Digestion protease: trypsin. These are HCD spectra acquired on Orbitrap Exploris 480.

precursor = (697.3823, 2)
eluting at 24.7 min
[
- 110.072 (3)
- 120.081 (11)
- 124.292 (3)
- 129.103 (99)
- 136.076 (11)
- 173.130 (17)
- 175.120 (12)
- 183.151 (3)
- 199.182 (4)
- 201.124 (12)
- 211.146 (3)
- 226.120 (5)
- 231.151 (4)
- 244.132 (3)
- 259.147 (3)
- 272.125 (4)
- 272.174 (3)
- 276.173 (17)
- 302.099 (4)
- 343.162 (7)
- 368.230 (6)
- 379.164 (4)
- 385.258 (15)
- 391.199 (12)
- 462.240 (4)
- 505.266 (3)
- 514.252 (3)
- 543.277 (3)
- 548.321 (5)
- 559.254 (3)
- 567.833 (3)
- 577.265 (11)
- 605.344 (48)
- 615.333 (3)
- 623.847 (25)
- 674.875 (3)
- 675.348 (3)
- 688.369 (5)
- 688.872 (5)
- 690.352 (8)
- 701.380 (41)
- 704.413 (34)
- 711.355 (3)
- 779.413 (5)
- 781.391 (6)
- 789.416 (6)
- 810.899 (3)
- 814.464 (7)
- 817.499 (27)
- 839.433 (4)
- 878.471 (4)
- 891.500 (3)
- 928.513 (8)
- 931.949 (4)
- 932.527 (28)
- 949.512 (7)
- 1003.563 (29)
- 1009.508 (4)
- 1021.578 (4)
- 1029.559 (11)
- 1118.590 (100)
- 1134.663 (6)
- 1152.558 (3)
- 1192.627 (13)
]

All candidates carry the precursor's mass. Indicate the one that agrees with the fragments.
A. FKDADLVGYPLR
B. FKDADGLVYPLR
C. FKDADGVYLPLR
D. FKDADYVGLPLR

Answer: A (FKDADLVGYPLR). Matched b and y ion counts: 17 for A, 13 for B, 12 for C and 12 for D.

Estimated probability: 99%
Peak assignments: y10 = 1118.590; y5 = 605.344; y6 = 704.413; y9 = 1003.563; y8 = 932.527; y7 = 817.499; y11 2+ = 623.847; b2 = 276.173; y3 = 385.258; y1 = 175.120; b3 = 391.199; Imm-F = 120.081; b5 = 577.265; Imm-Y = 136.076; b6 = 690.352; y3-NH3 = 368.230; b7 = 789.416; p-NH3 2+ = 688.872; y4 = 548.321; p-H2O 2+ = 688.369; b4 = 462.240; b9 = 1009.508; int(DAD) = 302.099; y11-NH3 2+ = 615.333; int(PL) = 211.146; b5-H2O = 559.254; int(KD) = 244.132; b2-NH3 = 259.147; int(PL-CO) = 183.151